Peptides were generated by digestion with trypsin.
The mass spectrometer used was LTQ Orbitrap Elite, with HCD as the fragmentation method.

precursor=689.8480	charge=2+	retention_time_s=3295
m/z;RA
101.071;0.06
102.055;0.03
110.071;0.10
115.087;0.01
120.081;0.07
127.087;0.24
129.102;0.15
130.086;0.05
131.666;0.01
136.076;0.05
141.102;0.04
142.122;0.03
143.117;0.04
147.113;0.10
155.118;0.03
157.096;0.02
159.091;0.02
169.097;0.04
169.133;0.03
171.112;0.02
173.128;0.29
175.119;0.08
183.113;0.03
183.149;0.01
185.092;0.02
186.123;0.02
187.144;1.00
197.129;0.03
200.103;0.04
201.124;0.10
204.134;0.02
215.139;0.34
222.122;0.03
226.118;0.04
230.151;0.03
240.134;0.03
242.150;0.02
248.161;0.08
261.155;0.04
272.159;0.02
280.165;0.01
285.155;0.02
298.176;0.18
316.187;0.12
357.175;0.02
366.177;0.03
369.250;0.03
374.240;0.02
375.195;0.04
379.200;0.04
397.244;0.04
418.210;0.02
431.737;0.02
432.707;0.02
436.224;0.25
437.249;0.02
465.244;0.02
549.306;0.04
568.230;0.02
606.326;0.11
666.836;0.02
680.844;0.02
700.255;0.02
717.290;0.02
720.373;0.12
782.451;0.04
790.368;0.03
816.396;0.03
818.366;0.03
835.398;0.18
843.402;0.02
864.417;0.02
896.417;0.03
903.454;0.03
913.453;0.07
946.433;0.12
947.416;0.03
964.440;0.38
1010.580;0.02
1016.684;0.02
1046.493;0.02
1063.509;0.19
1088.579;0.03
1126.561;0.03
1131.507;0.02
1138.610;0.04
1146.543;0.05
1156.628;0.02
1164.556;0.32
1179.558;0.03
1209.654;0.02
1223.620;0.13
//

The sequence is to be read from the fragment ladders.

Neutral precursor mass: 1377.681 Da, from m/z 689.8480 at charge 2+.

y ladder as read from the C-terminus, with water plus a proton (19.018) as the base:
y1 147.113: +128.095 = K
y2 248.161: +101.048 = T
y3 379.200: +131.039 = M
y4 436.224: +57.024 = G
y5 549.306: +113.082 = L/I
y6 606.326: +57.020 = G
y7 720.373: +114.047 = N
y8 835.398: +115.025 = D
y9 964.440: +129.042 = E
y10 1063.509: +99.069 = V
y11 1164.556: +101.047 = T
Delta mass, final y ion to intact peptide (MH+): 214.13 = a gap that could be L/I + T

From the N-terminus, the b series, with one proton (1.007) as its origin:
b2 215.139: +214.132 = a gap that could be L/I + T
b3 316.187: +101.048 = T

Partial sequence: (214.132 Da)TVEDNGLGMTK. L is written for L/I.

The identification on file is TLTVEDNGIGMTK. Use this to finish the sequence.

TL weighs 214.132, for the gap of 214.132.
Total: 1377.681 Da calculated, 1377.681 Da from the precursor.

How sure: confident, 99%
Identified fragments:
* 102.055 = immonium E
* 129.102 = y1-H2O
* 130.086 = y1-NH3
* 143.117 = internal GI-CO
* 147.113 = y1
* 171.112 = internal GI
* 173.128 = internal TV-CO
* 183.113 = internal TV-H2O
* 187.144 = a2
* 197.129 = b2-H2O
* 201.124 = internal TV
* 215.139 = b2
* 230.151 = y2-H2O
* 248.161 = y2
* 285.155 = internal NGI
* 298.176 = b3-H2O
* 316.187 = b3
* 379.200 = y3
* 397.244 = b4-H2O
* 418.210 = y4-H2O
* 436.224 = y4
* 549.306 = y5
* 606.326 = y6
* 680.844 = precursor-H2O++
* 720.373 = y7
* 818.366 = y8-NH3
* 835.398 = y8
* 946.433 = y9-H2O
* 947.416 = y9-NH3
* 964.440 = y9
* 1063.509 = y10
* 1146.543 = y11-H2O
* 1164.556 = y11